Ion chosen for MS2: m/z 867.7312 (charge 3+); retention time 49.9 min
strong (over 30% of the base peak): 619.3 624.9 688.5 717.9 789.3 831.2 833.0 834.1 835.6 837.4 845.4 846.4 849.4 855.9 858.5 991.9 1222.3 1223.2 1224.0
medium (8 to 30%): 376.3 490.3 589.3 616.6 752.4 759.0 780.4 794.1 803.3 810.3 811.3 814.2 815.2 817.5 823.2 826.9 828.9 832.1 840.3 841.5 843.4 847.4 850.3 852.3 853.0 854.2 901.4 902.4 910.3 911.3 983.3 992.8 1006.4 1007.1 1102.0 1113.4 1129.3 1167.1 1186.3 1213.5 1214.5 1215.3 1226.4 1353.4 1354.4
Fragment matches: 376.3 is y1 | 490.3 is y2 | 589.3 is y3 | 752.4 is y4 | 717.9 is y10 2+ | 991.9 is y14 2+ | 1129.3 is y16 2+ | 619.3 is b3 | 688.5 is b9 2+ | 789.3 is b11 2+ | 1007.1 is b14 2+ | 1113.4 is b16 2+ | 910.3 is b5 or y13 2+
Interpretation: [+229.1629]-NC[+57.0215]DYQQEADNSC[+57.0215]IYVNK[+229.1629] + a sodium ion in place of a proton (+21.982 Da) (site open)
Probability correct: 90%
Source protein: DNA-directed RNA polymerase II subunit RPB9 (POLR2I, P36954)

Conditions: The origin of the sample is Homo sapiens. Recorded for this sample: run type: fraction series; material: hiPSC-derived pancreatic endocrine cells and adult pancreatic islets (mixed in TMT pool); extract: basic pH reversed-phase peptide fraction. Protease: trypsin. How were the spectra acquired? On Orbitrap Fusion, using CID. Expect fragment mass errors of up to 0.5 m/z.